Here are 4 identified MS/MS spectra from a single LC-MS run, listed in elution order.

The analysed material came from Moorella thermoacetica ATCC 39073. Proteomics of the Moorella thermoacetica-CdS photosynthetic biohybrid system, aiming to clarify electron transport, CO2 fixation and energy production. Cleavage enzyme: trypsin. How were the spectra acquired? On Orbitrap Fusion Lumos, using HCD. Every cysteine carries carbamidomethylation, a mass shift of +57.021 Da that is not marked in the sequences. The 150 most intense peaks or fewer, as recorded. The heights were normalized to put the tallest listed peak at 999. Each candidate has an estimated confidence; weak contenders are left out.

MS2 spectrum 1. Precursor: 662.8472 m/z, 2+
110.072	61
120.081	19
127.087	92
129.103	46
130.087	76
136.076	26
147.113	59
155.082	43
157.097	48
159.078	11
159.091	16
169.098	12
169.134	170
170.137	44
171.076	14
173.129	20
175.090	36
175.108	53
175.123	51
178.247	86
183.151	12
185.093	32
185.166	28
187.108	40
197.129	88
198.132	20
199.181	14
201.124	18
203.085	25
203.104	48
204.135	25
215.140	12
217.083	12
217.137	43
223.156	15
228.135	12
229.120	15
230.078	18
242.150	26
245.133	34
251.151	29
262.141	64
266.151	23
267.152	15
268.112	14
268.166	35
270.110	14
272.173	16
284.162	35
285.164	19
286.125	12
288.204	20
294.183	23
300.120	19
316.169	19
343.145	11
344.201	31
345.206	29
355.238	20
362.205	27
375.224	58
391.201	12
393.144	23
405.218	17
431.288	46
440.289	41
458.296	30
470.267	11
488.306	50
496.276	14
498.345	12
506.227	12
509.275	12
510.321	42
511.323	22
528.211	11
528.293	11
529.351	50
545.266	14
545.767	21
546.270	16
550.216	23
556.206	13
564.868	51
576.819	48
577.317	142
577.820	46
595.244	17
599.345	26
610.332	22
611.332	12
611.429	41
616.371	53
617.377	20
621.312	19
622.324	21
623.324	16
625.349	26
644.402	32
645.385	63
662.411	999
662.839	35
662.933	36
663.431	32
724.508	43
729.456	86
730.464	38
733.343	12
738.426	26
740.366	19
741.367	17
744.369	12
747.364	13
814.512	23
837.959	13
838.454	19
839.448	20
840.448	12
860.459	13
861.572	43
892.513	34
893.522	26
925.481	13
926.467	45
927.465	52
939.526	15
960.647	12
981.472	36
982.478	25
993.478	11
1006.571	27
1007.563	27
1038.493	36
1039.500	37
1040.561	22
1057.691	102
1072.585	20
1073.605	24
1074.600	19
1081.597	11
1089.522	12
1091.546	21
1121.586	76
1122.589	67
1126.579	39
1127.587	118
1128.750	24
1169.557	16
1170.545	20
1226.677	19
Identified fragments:
y1+ 147.113
y2+ 262.141
y3+ 375.224
y4+ 488.306
y5+ 616.371
y6+ 729.456
y7+ 892.513
y8+ 1006.571
y9+ 1121.586
b2+ 203.104
b5+ 595.244
y1-H2O+ 129.103
y1-NH3+ 130.087
y5-NH3+ 599.345
b2-H2O+ 185.093
b3-H2O+ 300.120
a2+ 175.108
internal IQI 355.238
internal NYI 391.201
internal DNY 393.144
internal DNYI 506.227
imm Y 136.076
y5+ iso1 617.377
y6+ iso1 730.464
y7+ iso1 893.522
y9+ iso1 1122.589
Interpretation: TTDNYIQIIDK as its M+1 isotope
How sure: 0.99
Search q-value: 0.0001; Observed mass: 1323.680 Da (M+1 peak); Order not shown by the fragments: none

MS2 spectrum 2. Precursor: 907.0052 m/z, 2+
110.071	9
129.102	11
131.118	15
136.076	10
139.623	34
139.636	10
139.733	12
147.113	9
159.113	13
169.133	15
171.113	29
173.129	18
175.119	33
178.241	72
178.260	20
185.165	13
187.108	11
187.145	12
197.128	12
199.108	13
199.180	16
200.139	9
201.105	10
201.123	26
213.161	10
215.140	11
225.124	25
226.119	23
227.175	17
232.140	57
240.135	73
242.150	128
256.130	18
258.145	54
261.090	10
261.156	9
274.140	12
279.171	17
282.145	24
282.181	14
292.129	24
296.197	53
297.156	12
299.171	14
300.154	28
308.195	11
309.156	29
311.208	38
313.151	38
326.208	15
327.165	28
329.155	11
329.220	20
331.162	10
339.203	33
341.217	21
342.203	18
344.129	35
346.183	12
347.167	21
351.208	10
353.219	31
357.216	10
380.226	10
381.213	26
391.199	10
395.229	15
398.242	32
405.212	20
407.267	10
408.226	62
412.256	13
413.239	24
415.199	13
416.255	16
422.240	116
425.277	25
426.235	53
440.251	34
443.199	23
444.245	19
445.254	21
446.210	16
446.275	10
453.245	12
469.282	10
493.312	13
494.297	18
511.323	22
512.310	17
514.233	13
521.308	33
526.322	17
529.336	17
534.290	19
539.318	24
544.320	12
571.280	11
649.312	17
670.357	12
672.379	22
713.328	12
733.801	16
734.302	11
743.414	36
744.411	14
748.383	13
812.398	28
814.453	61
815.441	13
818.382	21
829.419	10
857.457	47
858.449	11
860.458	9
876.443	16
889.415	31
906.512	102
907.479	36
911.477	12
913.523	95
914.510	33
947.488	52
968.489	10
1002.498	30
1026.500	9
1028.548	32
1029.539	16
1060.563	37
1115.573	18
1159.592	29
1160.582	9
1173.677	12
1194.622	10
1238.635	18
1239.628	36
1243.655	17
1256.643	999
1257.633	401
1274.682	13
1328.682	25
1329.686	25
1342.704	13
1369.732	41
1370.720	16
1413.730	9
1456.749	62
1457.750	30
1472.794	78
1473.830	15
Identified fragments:
y1+ 147.113
y3+ 261.156
y6+ 534.290
y7+ 649.312
y8+ 748.383
y9+ 876.443
y10+ 947.488
y11+ 1060.563
y13+ 1274.682
y15+ 1472.794
b2+ 242.150
b3+ 341.217
b5+ 539.318
y1-H2O+ 129.102
y2-NH3+ 187.108
b2-NH3+ 225.124
b5-H2O+ 521.308
a5+ 511.323
Interpretation: IQVPTTLLAQVDSSVGGK
How sure: 0.90
Error: -1.9 ppm; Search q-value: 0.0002; Observed mass: 1811.996 Da; Termini: one end was not made by the enzyme; Order not shown by the fragments: I1-Q2, P4-T5, T6-L7, S13-V15

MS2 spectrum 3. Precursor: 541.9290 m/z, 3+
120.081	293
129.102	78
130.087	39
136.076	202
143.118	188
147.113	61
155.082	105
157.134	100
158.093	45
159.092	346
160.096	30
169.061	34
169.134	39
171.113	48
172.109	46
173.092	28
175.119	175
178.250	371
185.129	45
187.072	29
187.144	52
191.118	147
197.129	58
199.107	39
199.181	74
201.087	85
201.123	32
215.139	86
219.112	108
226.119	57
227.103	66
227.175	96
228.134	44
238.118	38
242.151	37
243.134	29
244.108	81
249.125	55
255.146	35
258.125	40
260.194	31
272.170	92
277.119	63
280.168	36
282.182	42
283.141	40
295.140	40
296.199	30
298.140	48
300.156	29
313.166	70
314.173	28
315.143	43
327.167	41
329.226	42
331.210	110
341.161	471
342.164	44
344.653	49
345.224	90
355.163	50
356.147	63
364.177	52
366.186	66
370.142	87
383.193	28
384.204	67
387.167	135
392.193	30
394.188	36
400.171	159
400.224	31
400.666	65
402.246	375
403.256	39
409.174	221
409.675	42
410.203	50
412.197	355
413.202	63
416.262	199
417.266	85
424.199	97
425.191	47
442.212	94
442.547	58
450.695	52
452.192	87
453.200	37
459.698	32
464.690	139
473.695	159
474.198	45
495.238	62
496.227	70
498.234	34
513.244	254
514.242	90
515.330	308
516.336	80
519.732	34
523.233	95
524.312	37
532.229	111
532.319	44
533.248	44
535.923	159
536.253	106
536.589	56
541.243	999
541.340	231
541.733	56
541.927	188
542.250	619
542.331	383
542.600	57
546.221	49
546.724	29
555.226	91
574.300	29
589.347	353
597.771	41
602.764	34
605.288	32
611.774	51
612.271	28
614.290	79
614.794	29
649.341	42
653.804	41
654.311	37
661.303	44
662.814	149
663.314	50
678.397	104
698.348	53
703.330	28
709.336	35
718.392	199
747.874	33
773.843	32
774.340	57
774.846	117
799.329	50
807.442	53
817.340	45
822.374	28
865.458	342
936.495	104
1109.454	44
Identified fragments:
y1+ 175.119
y3+ 331.210
y4+ 402.246
y5+ 515.330
y6+ 678.397
y7+ 807.442
y11++ 614.290
y12++ 662.814
y12+++ 442.212
y14++ 747.874
b2+ 187.072
b3+ 300.156
b8+ 817.340
b10+ 1109.454
y1-NH3+ 158.093
y11-H2O++ 605.288
y12-H2O++ 653.804
b2-H2O+ 169.061
b8-H2O+ 799.329
p-H2O+++ 535.923
p+++ 541.927
imm Y 136.076
y12+++ iso1 442.547
y5+ iso1 516.336
p-H2O+++ iso1 536.253
p-H2O+++ iso2 536.589
y11++ iso1 614.794
y12-H2O++ iso1 654.311
y12++ iso1 663.314
Interpretation: EGLPPGIDEYLAGVR, carrying a calcium ion in place of two protons (+37.947 Da) at an undetermined site
How sure: 0.90
Observed mass: 1622.765 Da

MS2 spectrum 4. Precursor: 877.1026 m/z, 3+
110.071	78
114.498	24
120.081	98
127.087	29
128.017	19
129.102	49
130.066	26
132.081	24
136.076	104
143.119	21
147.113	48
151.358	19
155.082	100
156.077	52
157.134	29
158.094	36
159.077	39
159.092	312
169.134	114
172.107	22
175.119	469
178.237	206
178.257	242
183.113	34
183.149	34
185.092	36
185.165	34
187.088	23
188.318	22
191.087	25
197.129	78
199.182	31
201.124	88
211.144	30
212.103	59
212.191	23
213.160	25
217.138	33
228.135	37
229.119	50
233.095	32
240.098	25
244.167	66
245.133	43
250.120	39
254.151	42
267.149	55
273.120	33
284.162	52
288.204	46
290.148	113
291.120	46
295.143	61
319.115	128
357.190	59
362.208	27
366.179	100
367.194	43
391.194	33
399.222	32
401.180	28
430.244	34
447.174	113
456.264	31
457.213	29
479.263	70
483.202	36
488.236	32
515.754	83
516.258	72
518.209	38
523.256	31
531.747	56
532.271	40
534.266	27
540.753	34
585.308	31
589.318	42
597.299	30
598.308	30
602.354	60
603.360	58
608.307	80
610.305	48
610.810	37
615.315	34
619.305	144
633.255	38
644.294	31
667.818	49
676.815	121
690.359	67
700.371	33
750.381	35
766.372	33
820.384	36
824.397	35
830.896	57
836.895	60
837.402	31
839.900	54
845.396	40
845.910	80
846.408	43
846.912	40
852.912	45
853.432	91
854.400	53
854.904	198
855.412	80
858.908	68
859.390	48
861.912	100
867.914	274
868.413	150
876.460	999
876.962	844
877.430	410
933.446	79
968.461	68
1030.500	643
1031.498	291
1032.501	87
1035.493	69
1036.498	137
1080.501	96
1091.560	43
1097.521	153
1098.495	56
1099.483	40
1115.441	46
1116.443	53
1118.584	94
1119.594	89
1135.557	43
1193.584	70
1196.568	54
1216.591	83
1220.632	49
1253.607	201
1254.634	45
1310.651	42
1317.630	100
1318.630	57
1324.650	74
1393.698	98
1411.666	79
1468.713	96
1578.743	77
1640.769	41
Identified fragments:
y1+ 175.119
y2+ 288.204
y6+ 690.359
y9+ 933.446
y10+ 1030.500
y10++ 515.754
y11+ 1216.591
y12+ 1317.630
b2+ 229.119
b3+ 366.179
b4+ 479.263
b5+ 608.307
b7+ 766.372
b11+ 1098.495
b13+ 1310.651
y1-NH3+ 158.094
y8-NH3+ 859.390
b11-H2O+ 1080.501
b11-H2O++ 540.753
b12-H2O+ 1193.584
b12-H2O++ 597.299
b14-H2O+ 1393.698
a2+ 201.124
internal PGG 212.103
imm H 110.071
imm W 159.092
y10++ iso1 516.258
y10+ iso1 1031.498
y10+ iso2 1032.501
y12+ iso1 1318.630
Interpretation: DIHLETGGSTSLVTWPGGEAAMELR as its M+2 isotope
How sure: 0.99
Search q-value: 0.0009; Observed mass: 2628.286 Da (M+2 peak); Order not shown by the fragments: D1-I2, T6-G7, G8-S11, L12-V13, G17-E19, A20-E23